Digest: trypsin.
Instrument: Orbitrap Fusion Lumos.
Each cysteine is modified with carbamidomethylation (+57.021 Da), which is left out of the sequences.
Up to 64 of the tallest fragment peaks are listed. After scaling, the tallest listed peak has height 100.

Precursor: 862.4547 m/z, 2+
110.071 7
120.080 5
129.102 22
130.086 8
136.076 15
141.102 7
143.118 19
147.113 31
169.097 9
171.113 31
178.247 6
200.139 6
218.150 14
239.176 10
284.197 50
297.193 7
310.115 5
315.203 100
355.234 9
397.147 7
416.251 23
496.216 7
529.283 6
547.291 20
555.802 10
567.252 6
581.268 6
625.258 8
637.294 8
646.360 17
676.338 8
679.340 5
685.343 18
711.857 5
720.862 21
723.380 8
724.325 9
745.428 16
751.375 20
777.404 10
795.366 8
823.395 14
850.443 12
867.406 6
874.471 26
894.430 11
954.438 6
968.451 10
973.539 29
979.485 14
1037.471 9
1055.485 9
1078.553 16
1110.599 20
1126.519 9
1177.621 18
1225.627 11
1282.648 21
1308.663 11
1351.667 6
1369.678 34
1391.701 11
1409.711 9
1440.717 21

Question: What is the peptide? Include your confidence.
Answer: GLLASGN(deam)HVEVVMTPAK (99%)

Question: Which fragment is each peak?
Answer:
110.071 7 immonium H
120.080 5 none
129.102 22 y1-H2O
130.086 8 y1-NH3
136.076 15 none
141.102 7 internal PA-CO
143.118 19 a2
147.113 31 y1
169.097 9 internal PA
171.113 31 b2
178.247 6 none
200.139 6 y2-H2O
218.150 14 y2
239.176 10 none
284.197 50 b3
297.193 7 y3-H2O
310.115 5 internal GN(deam)H
315.203 100 y3
355.234 9 b4
397.147 7 internal SGN(deam)H
416.251 23 y4
496.216 7 none
529.283 6 y5-H2O
547.291 20 y5
555.802 10 y10++
567.252 6 none
581.268 6 none
625.258 8 none
637.294 8 none
646.360 17 y6
676.338 8 y13-H2O++
679.340 5 none
685.343 18 y13++
711.857 5 y14-H2O++
720.862 21 y14++
723.380 8 a8
724.325 9 none
745.428 16 y7
751.375 20 b8
777.404 10 y15++
795.366 8 none
823.395 14 none
850.443 12 b9
867.406 6 none
874.471 26 y8
894.430 11 none
954.438 6 none
968.451 10 none
973.539 29 y9
979.485 14 b10
1037.471 9 none
1055.485 9 none
1078.553 16 b11
1110.599 20 y10
1126.519 9 none
1177.621 18 b12
1225.627 11 y11
1282.648 21 y12
1308.663 11 b13
1351.667 6 y13-H2O
1369.678 34 y13
1391.701 11 b14-H2O
1409.711 9 b14
1440.717 21 y14

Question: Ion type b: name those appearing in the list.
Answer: b2, b3, b4, b8, b9, b10, b11, b12, b13 and b14.

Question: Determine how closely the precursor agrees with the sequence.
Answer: The calculated m/z is 862.4560, so the error is -1.5 ppm.

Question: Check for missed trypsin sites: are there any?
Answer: Missed sites: 0.

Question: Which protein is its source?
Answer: Probable zinc protease pqqL (PI172_0425, A0AAD1BGP7), residues 922 to 938 (other genes whose proteins hold it: 8).